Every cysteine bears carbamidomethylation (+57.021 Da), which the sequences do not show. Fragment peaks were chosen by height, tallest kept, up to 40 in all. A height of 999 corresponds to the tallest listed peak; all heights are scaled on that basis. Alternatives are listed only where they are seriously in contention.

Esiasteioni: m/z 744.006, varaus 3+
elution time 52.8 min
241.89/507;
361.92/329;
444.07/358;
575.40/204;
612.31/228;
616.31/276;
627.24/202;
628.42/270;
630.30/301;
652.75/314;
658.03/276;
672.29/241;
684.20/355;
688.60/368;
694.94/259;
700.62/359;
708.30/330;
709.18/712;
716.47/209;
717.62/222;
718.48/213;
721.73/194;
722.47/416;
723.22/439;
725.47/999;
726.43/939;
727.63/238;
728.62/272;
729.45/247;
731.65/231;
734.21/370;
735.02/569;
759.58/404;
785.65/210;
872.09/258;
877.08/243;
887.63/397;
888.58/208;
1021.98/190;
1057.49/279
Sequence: ASKSLNSDIEKMLEEFCND (90%)
Modifications: only the fixed ones | Elemental formula: C92H148N24O36S2 | Share of listed intensity explained: 14% | Cleavages seen: 5 of 18 | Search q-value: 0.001 | Organism: Bacillus subtilis | Precursor neutral mass: 2228.996 Da | Residues whose order the peaks leave open: A1-S7, D8-I9, E10-K11, L13-E14, E15-D19
Fragment ions: b7 (688.60) | b13-H2O++ (700.62) | y5 (684.20) | b12++ (652.75) | y8 (1057.49) | y10++ (658.03)

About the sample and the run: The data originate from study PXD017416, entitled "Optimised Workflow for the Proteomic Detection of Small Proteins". Organism of origin: Bacillus subtilis subsp. subtilis str. 168. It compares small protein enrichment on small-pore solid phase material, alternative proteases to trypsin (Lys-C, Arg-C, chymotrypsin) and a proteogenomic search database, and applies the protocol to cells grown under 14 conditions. Experimental condition: strain: 168 trp+; material: cells (intracellular proteins); extract: Lys-C digest; method: LTQ Orbitrap Elite, CID. Proteolysis was carried out with trypsin. Spectra were acquired by CID fragmentation. Fragment m/z values are accurate only to about 0.5.